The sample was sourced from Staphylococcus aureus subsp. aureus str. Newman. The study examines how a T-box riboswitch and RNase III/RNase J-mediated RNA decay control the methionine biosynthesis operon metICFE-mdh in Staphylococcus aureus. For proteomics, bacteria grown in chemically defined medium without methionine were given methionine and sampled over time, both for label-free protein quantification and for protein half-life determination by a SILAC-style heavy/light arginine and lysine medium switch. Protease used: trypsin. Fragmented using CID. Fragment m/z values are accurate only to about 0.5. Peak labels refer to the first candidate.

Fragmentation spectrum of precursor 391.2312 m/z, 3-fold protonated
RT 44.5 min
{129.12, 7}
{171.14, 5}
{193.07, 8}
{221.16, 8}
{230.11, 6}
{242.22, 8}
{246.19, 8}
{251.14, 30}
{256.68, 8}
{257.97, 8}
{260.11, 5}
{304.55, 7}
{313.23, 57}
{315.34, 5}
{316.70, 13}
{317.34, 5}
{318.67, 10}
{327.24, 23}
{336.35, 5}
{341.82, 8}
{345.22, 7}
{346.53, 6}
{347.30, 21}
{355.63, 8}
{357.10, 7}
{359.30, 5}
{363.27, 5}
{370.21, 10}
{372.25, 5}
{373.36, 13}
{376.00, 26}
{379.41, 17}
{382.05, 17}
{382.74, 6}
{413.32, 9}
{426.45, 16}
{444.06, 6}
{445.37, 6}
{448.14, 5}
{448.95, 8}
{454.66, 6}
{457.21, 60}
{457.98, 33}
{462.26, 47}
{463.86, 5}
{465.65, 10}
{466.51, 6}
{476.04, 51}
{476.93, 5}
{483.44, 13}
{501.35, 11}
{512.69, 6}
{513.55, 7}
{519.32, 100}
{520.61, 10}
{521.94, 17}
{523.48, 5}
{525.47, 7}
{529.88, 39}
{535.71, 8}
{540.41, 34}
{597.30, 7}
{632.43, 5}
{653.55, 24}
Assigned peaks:
246.19 → y2 +AR
347.30 → y3 +T
462.26 → y4 +D
519.32 → y5 +G
632.43 → y6 +L
316.70 → y6(2+)
345.22 → y7(2+) +G
529.88 → y10(2+) +KQL
242.22 → b2 +LK
370.21 → b3 +Q
483.44 → b4 +L
540.41 → b5 +G
653.55 → b6 +L
327.24 → b6(2+)
413.32 → b8(2+) +GD
463.86 → b9(2+) +T
501.35 → y5-H2O
Call: LKQLGLGDTAR (confidence 99%)
Mods: none | Error: -0.3 ppm | Matched intensity: 40% | Backbone bonds with an ion: 9 of 10 | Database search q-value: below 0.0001 | Taxon: Staphylococcus aureus